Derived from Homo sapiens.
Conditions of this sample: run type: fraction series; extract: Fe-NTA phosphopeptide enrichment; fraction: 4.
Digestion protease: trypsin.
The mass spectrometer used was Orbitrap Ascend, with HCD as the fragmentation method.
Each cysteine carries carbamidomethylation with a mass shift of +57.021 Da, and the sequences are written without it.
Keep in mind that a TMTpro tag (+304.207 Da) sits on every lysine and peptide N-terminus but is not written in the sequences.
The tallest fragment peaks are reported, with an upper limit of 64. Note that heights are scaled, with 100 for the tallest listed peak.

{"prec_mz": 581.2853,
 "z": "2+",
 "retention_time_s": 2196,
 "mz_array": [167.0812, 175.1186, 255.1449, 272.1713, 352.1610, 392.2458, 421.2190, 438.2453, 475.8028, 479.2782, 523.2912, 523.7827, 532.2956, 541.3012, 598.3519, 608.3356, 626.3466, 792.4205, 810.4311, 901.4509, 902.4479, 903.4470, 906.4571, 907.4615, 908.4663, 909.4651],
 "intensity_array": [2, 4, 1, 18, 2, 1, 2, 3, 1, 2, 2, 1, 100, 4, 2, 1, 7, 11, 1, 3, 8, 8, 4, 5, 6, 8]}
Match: SSFPS(ph)PR (confidence 0.99)
Modifications: phosphorylation on S5; Elemental formula: C42[13C]7H78N11[15N]2O17P; Bond coverage: 5 of 6; From protein: E3 ubiquitin-protein ligase RNF217 (RNF217, Q8TC41); Location: 202-208; Stretches of unproven order: P4-S5
Annotation: 175.1186 (y1), 255.1449 (y2-NH3), 272.1713 (y2), 392.2458 (b1), 438.2453 (y4-H3PO4), 479.2782 (b2), 532.2956 (p-H3PO4 2+), 598.3519 (a3), 608.3356 (b3-H2O), 626.3466 (b3), 792.4205 (b5-H3PO4)